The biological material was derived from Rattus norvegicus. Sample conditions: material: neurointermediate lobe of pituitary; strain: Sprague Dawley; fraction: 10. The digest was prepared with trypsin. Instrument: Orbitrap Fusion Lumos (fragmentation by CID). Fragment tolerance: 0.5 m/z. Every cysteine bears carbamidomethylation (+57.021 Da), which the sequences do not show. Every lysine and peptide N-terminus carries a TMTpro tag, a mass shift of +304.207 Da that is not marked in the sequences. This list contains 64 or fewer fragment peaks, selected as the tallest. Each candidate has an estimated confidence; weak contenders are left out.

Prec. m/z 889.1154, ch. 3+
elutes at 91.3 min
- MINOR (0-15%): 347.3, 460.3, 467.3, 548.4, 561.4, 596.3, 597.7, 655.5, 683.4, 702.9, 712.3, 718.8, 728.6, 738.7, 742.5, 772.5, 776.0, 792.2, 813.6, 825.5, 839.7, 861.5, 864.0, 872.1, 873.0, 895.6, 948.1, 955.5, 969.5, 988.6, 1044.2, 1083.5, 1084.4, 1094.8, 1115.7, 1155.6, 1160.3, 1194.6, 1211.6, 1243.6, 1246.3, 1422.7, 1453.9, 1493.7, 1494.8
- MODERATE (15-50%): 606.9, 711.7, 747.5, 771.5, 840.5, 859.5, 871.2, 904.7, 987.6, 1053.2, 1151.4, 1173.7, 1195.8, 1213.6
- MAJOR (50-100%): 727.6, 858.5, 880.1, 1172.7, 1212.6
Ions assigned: 347.3 = y_3, 460.3 = y_4, 548.4 = b_2, 561.4 = y_5, 606.9 = b_7(2+), 655.5 = b_8(2+), 683.4 = a_3, 727.6 = y_14(2+), 747.5 = b_10(2+), 771.5 = y_7, 772.5 = y_7 iso1, 776.0 = b_11(2+), 792.2 = y_15(2+), 840.5 = b_4, 858.5 = y_8, 859.5 = y_8 iso1, 895.6 = b_13-H2O(2+), 904.7 = b_13(2+) or y_17-H2O(2+), 948.1 = b_14(2+), 955.5 = b_5, 987.6 = y_9, 988.6 = y_9 iso1, 1044.2 = b_16-H2O(2+), 1053.2 = b_16(2+), 1083.5 = b_6, 1084.4 = b_6 iso1, 1094.8 = b_17-H2O(2+), 1115.7 = y_10, 1151.4 = b_18-H2O(2+), 1155.6 = y_11-NH3, 1160.3 = b_18(2+), 1172.7 = y_11, 1173.7 = y_11 iso1, 1194.6 = b_7-H2O, 1195.8 = b_19(2+), 1212.6 = b_7, 1213.6 = b_7 iso1, 1243.6 = y_12, 1246.3 = b_20(2+), 1422.7 = b_9, 1453.9 = y_14, 1493.7 = b_10, 1494.8 = b_10 iso1
Proposed peptide: ENYEDQEPLAGQESPITLATR
Posterior probability: 0.99
Chemical formula: C108[13C]7H182N28[15N]2O42
Monoisotopic mass: 2664.3203 Da
Precursor error: +1.5 ppm
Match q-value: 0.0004
Protein match: Tankyrase 1 binding protein 1 (Tnks1bp1, D3ZF26)
Protein's organism: Rattus norvegicus
Order not shown by the fragments: E1-N2, Y3-E4, P15-I16